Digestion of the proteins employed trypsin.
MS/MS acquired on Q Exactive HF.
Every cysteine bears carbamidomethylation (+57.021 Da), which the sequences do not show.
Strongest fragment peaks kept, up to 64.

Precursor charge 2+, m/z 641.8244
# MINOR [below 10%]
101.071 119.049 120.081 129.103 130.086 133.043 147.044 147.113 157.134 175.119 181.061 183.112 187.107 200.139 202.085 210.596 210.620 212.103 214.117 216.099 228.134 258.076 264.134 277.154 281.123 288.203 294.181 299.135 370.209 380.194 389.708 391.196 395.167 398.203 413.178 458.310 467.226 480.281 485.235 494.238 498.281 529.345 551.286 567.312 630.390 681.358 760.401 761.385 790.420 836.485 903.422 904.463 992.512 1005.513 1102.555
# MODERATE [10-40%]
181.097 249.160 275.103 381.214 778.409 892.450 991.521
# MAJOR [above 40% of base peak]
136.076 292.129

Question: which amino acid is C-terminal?
Lysine [K].

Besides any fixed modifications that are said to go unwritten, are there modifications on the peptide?
No modification to report.

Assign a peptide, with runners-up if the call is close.
1) YQVNPNSVSFK: confident, 99%

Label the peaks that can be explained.
147.113 is y1, 294.181 is y2, 381.214 is y3, 480.281 is y4, 567.312 is y5, 681.358 is y6, 778.409 is y7, 389.708 is y7^2+, 892.450 is y8, 991.521 is y9, 292.129 is b2, 391.196 is b3, 129.103 is y1-H2O, 130.086 is y1-NH3, 277.154 is y2-NH3, 760.401 is y7-H2O, 761.385 is y7-NH3, 1102.555 is y10-NH3, 551.286 is y10-H2O^2+, 275.103 is b2-NH3, 264.134 is a2, 187.107 is internal SV, 200.139 is internal QV-CO, 212.103 is internal NP, 214.117 is internal VN, 228.134 is internal QV, 281.123 is internal PNS-H2O, 299.135 is internal PNS, 398.203 is internal PNSV, 413.178 is internal NPNS, 485.235 is internal PNSVS, 101.071 is immonium Q, 120.081 is immonium F, 136.076 is immonium Y
Probably co-isolated: LYTNCTAAVLR (2+, m/z 641.34): 175.119 is y1, 288.203 is y2, 458.310 is y4, 529.345 is y5, 630.390 is y6, 790.420 is y7, 904.463 is y8, 1005.513 is y9